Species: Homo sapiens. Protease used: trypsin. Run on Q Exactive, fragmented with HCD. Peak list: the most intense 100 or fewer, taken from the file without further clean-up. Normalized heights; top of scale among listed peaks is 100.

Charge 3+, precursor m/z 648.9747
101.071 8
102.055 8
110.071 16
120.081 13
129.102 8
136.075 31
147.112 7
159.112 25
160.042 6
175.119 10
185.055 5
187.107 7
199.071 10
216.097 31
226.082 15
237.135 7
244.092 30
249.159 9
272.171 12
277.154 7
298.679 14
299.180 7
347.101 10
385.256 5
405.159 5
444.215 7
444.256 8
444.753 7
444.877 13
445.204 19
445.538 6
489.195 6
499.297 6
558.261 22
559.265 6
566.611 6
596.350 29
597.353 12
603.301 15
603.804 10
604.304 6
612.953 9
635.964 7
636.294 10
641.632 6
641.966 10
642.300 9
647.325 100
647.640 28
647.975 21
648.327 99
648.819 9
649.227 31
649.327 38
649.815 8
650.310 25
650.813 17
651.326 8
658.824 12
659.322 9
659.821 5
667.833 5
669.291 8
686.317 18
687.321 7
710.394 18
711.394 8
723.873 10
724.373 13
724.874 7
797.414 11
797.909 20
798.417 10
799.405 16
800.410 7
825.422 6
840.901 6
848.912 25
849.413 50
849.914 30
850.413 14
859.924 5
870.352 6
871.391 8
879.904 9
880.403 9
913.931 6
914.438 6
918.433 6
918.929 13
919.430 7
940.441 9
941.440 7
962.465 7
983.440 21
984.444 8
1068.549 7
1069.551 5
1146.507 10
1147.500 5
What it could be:
1) SVDTEHSNIYLQNGPDR | 99%
PTMs: none | Formula: C81H125N25O31 | Precursor mass error: +2.5 ppm | Intensity explained: 20% | Bond coverage: 9 of 16 | Species: Homo sapiens | Precursor neutral mass: 1943.902 Da | Cleavage: one end was not made by the enzyme
What each peak is:
y1	175.119
y4	444.215
y5	558.261
y6	686.317
y7	799.405
y8	962.465
y15(2+)	879.904
b2	187.107
b6	669.291
b8	870.352
b9	983.440
b10	1146.507
y15-NH3(2+)	871.391
a2	159.112
immonium Q	101.071
immonium E	102.055
immonium H	110.071
immonium Y	136.075
y5+i	559.265
y6+i	687.321
y7+i	800.410
y15(2+)+i	880.403
b9+i	984.444
b10+i	1147.500